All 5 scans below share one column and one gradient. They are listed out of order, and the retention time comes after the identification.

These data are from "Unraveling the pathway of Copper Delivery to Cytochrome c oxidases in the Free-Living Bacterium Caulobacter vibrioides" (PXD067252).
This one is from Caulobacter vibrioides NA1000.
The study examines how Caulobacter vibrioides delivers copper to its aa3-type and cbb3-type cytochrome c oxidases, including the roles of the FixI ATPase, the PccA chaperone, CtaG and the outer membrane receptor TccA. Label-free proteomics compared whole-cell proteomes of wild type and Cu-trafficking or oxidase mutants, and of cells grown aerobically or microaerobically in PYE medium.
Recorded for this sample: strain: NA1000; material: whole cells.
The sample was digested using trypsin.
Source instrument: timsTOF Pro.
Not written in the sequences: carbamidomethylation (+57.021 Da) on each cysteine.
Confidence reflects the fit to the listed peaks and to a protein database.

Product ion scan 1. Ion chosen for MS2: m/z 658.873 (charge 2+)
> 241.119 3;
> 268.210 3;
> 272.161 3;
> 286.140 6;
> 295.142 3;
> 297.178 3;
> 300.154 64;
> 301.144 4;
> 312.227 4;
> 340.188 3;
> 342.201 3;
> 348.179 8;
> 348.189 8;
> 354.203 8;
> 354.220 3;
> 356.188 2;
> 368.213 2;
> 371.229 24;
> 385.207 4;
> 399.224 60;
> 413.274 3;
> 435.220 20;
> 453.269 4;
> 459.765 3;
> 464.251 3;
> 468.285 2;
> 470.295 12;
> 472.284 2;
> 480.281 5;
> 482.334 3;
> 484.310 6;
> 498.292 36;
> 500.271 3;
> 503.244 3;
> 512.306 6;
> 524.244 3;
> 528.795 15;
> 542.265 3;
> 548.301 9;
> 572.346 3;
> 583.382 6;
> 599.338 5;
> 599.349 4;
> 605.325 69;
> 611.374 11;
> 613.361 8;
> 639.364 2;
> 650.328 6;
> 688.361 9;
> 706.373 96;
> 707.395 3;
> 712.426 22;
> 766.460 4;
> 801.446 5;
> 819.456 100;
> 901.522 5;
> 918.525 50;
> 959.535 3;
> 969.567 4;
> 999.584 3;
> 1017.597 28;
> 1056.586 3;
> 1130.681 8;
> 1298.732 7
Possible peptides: {"GELVVLTGLSGSGK": "firm, 99%"}
Explained peaks:
| m/z | ion |
|---|---|
| 272.161 | a3+ |
| 300.154 | b3+ |
| 312.227 | int(LVV) |
| 342.201 | int(ELV) |
| 348.189 | y4+ |
| 371.229 | a4+ |
| 399.224 | b4+ |
| 413.274 | int(VVLT) |
| 435.220 | y5+ |
| 459.765 | y10++ |
| 470.295 | a5+ |
| 480.281 | b5-H2O+ |
| 498.292 | b5+ |
| 548.301 | y6+ |
| 583.382 | a6+ |
| 605.325 | y7+ |
| 611.374 | b6+ |
| 688.361 | y8-H2O+ |
| 706.373 | y8+ |
| 712.426 | b7+ |
| 801.446 | y9-H2O+ |
| 819.456 | y9+ |
| 918.525 | y10+ |
| 969.567 | b10+ |
| 999.584 | y11-H2O+ |
| 1017.597 | y11+ |
| 1130.681 | y12+ |
Retention time: 38.4 min

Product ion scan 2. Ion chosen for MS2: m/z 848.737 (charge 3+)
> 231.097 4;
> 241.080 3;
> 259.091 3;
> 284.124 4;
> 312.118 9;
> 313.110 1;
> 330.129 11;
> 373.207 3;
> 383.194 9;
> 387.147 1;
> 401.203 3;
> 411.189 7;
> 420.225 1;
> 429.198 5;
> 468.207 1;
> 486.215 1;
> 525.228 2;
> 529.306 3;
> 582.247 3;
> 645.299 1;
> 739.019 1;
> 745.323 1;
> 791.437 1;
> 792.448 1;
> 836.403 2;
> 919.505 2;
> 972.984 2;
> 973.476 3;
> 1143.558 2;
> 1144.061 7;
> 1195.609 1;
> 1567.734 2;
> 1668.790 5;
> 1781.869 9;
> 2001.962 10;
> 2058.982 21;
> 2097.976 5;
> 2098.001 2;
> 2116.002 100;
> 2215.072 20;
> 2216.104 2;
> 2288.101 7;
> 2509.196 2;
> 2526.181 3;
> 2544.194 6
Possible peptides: {"EEAVGGGYLTNEEFEQYVRPEK": "firm, 99%"}
Explained peaks:
| m/z | ion |
|---|---|
| 231.097 | a2+ |
| 241.080 | b2-H2O+ |
| 259.091 | b2+ |
| 312.118 | b3-H2O+ |
| 330.129 | b3+ |
| 373.207 | y3+ |
| 401.203 | a4+ |
| 411.189 | b4-H2O+ |
| 429.198 | b4+ |
| 468.207 | b5-H2O+ |
| 486.215 | b5+ |
| 525.228 | b6-H2O+ |
| 529.306 | y4+ |
| 582.247 | b7-H2O+ |
| 745.323 | b8-H2O+ |
| 791.437 | y6+ |
| 919.505 | y7+ |
| 972.984 | y15++ |
| 1143.558 | y20++ |
| 1195.609 | y9+ |
| 1567.734 | y12+ |
| 1668.790 | y13+ |
| 1781.869 | y14+ |
| 2001.962 | y16+ |
| 2058.982 | y17+ |
| 2097.976 | y18-H2O+ |
| 2116.002 | y18+ |
| 2215.072 | y19+ |
| 2544.194 | p+ |
Retention time: 37.1 min

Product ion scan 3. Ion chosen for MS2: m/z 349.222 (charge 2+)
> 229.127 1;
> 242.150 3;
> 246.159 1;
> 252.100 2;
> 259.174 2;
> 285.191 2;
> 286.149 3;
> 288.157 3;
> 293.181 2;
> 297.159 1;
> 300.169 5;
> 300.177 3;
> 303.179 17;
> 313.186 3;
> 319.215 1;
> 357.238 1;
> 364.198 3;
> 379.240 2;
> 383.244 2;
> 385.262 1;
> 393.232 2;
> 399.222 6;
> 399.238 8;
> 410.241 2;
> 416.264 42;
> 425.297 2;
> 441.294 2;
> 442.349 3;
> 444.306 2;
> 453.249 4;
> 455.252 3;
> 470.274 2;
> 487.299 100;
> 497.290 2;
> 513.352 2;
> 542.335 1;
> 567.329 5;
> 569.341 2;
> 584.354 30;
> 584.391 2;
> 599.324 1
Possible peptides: {"LPALGAR": "firm, 99%"}
Explained peaks:
| m/z | ion |
|---|---|
| 242.150 | int(ALG) |
| 246.159 | y2+ |
| 286.149 | y3-NH3+ |
| 303.179 | y3+ |
| 313.186 | int(ALGA) |
| 399.238 | y4-NH3+ |
| 410.241 | int(PALGA) |
| 416.264 | y4+ |
| 470.274 | y5-NH3+ |
| 487.299 | y5+ |
| 567.329 | y6-NH3+ |
| 584.354 | y6+ |
Retention time: 24.8 min

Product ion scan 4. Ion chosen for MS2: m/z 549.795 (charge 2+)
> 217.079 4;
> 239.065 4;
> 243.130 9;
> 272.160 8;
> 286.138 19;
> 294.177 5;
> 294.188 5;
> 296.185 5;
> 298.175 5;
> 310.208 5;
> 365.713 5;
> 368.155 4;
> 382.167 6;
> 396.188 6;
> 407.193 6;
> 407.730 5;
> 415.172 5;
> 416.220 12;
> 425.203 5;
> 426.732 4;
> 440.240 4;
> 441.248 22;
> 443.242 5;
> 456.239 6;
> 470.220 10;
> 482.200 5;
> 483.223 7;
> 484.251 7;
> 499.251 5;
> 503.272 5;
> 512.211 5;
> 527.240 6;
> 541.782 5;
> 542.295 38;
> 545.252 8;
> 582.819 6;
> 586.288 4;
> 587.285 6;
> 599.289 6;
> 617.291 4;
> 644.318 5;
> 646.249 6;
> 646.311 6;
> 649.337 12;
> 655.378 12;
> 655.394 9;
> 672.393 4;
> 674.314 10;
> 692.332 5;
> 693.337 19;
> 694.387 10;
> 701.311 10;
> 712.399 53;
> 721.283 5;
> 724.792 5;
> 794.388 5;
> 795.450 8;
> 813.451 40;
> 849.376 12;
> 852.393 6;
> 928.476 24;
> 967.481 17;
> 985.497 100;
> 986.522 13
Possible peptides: {"IGDTGLTFFK": "firm, 99%"}
Explained peaks:
| m/z | ion |
|---|---|
| 217.079 | int(DT) |
| 272.160 | int(TGL) |
| 286.138 | b3+ |
| 294.177 | y2+ |
| 396.188 | int(TFF) |
| 441.248 | y3+ |
| 484.251 | y9-H2O++ |
| 542.295 | y4+ |
| 655.378 | y5+ |
| 694.387 | y6-H2O+ |
| 712.399 | y6+ |
| 813.451 | y7+ |
| 928.476 | y8+ |
| 967.481 | y9-H2O+ |
| 985.497 | y9+ |
Retention time: 38.9 min

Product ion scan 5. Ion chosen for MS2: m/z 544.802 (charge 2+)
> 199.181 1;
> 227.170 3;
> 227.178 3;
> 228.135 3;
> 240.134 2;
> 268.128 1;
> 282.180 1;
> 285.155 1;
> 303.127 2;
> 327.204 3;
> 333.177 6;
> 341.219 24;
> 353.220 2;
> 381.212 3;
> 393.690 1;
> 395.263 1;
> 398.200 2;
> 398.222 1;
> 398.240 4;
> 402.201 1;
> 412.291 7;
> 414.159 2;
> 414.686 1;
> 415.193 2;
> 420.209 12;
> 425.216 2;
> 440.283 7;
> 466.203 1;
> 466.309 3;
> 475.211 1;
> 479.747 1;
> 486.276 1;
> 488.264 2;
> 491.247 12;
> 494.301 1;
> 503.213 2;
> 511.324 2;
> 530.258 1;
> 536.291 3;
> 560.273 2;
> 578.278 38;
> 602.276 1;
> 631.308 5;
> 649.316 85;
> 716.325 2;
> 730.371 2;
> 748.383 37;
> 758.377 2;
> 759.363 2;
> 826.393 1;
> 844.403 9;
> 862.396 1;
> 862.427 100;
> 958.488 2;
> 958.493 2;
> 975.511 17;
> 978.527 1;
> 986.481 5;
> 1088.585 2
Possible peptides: {"ILNVASASGEK": "firm, 99%"}
Explained peaks:
| m/z | ion |
|---|---|
| 199.181 | a2+ |
| 227.178 | b2+ |
| 228.135 | int(LN) |
| 285.155 | int(NVA) |
| 327.204 | int(LNV) |
| 333.177 | y3+ |
| 341.219 | b3+ |
| 398.240 | int(LNVA) |
| 402.201 | y4-H2O+ |
| 412.291 | a4+ |
| 420.209 | y4+ |
| 440.283 | b4+ |
| 479.747 | y10-NH3++ |
| 488.264 | y10++ |
| 491.247 | y5+ |
| 494.301 | b5-NH3+ |
| 511.324 | b5+ |
| 536.291 | p-NH3++ |
| 560.273 | y6-H2O+ |
| 578.278 | y6+ |
| 631.308 | y7-H2O+ |
| 649.316 | y7+ |
| 730.371 | y8-H2O+ |
| 748.383 | y8+ |
| 862.427 | y9+ |
| 958.488 | y10-NH3+ |
| 975.511 | y10+ |
Retention time: 23.8 min